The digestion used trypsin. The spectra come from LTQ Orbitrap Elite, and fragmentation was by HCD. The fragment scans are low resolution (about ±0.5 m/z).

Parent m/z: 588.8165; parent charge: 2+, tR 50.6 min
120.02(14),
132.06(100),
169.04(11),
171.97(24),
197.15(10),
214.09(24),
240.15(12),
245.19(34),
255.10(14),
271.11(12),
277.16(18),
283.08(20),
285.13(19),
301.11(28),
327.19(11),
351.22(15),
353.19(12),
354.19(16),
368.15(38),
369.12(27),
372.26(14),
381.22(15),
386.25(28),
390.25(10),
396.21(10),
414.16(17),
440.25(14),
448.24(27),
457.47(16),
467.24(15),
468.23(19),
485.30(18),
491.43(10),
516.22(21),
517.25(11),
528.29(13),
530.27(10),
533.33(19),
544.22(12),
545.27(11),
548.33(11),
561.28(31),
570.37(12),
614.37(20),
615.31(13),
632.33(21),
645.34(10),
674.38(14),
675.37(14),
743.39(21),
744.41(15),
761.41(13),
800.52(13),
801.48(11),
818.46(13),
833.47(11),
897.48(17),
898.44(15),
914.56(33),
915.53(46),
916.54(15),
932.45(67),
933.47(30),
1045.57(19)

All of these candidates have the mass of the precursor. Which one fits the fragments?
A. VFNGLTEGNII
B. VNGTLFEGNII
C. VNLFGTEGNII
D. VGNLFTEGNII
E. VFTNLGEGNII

Answer: B
Matching b and y ions: 8 for A, 12 for B, 10 for C, 9 for D and 8 for E.

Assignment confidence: secure, 99%
Ions assigned:
y1	132.06
y2	245.19
y5	545.27
b2	214.09
b3	271.11
b4	372.26
b5	485.30
b6	632.33
b7	761.41
b8	818.46
b9	932.45
b10	1045.57
y5-NH3	528.29
y6-H2O	674.38
y6-NH3	675.37
b2-NH3	197.15
b4-H2O	354.19
b5-H2O	467.24
b5-NH3	468.23
b6-H2O	614.37
b7-H2O	743.39
F immonium	120.02
b9 isotope	933.47